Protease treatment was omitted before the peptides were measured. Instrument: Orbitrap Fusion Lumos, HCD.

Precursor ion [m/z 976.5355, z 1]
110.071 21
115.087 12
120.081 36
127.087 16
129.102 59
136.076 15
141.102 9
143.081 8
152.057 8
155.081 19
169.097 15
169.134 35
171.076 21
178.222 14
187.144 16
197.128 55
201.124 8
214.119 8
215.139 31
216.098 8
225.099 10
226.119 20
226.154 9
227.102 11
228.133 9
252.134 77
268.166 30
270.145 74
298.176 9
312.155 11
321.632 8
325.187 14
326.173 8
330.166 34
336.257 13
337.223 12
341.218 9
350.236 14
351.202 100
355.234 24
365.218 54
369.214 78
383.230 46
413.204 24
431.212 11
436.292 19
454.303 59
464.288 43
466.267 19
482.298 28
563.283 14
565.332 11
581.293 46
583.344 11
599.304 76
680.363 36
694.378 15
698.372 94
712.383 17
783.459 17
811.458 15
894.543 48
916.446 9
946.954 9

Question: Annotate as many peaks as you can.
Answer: 120.081 -> Imm-F | 169.134 -> a(2) | 197.128 -> b(2) | 252.134 -> PAT-H2O internal | 268.166 -> b(3) | 270.145 -> PAT internal | 312.155 -> ITD-H2O internal | 330.166 -> ITD internal | 341.218 -> a(4) | 351.202 -> b(4)-H2O | 369.214 -> b(4) | 383.230 -> PATI internal | 431.212 -> TITD internal | 454.303 -> a(5) | 464.288 -> b(5)-H2O | 482.298 -> b(5) | 565.332 -> b(6)-H2O | 583.344 -> b(6) | 599.304 -> PATITD internal | 680.363 -> b(7)-H2O | 698.372 -> b(7) | 783.459 -> a(8) | 811.458 -> b(8)

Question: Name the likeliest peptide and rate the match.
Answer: VPATITDIF - very strong

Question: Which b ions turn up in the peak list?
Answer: b2, b3, b4, b5, b6, b7 and b8.